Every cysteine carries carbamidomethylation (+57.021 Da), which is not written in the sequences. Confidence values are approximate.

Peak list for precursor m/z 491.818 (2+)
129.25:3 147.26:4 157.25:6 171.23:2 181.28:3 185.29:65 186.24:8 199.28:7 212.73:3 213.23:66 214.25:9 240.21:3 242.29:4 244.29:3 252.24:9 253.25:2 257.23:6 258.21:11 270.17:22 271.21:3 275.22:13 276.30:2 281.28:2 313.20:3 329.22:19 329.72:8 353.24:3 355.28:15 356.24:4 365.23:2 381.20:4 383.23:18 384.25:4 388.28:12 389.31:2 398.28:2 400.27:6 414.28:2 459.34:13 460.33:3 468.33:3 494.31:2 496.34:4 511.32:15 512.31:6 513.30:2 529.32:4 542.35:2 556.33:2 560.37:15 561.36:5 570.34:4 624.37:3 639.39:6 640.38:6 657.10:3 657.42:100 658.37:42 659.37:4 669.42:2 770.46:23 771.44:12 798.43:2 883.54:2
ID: VLIPTALQK - confident
Theoretical neutral mass: 981.6223 Da
Explained intensity: 66%
Bond coverage: 8 of 8
Species: Trichodesmium erythraeum
Order taken from the database: none
Ion assignments: 147.26 -> y1 | 185.29 -> a2 | 213.23 -> b2 | 257.23 -> y2-H2O | 258.21 -> y2-NH3 | 275.22 -> y2 | 329.22 -> y6^2+ | 388.28 -> y3 | 389.31 -> y3 13C | 459.34 -> y4 | 460.33 -> y4 13C | 496.34 -> a5 | 542.35 -> y5-H2O | 560.37 -> y5 | 561.36 -> y5 13C | 639.39 -> y6-H2O | 657.42 -> y6 | 658.37 -> y6 13C | 770.46 -> y7 | 771.44 -> y7 13C | 883.54 -> y8

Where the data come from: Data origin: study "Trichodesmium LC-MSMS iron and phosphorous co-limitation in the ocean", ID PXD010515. The sample under study is from Trichodesmium erythraeum IMS101. Sample details: strain: IMS101. Enzyme: trypsin. Which instrument? Orbitrap Fusion. Fragment m/z values are accurate only to about 0.5.